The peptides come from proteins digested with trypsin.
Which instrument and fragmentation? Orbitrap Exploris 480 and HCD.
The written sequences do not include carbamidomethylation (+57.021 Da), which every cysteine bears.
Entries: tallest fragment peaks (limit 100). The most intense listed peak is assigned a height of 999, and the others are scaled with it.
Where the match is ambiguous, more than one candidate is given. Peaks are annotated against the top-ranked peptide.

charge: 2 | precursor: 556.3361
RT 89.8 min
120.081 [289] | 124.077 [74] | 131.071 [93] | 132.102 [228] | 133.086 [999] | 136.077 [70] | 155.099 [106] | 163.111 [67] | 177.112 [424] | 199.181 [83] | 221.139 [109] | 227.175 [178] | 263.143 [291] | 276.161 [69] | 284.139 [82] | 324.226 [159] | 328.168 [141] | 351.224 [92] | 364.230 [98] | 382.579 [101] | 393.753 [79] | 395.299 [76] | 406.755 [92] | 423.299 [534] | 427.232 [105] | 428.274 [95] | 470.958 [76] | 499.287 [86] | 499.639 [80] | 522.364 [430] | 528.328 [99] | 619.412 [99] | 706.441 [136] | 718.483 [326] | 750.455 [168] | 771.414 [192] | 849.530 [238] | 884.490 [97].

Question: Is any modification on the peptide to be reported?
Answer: No, none.

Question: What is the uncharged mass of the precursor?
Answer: (m/z − 1.00728) × 2 = 1110.658 Da.

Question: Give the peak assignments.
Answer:
132.102: y1+
263.143: y2+
324.226: PII internal
328.168: PVM internal
395.299: a4+
423.299: b4+
522.364: b5+
619.412: b6+
718.483: b7+
849.530: b8+

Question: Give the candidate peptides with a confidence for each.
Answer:
#1 VPIIVPVMML (prob. 99%)

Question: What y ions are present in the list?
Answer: y1 and y2.

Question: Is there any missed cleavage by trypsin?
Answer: None were missed.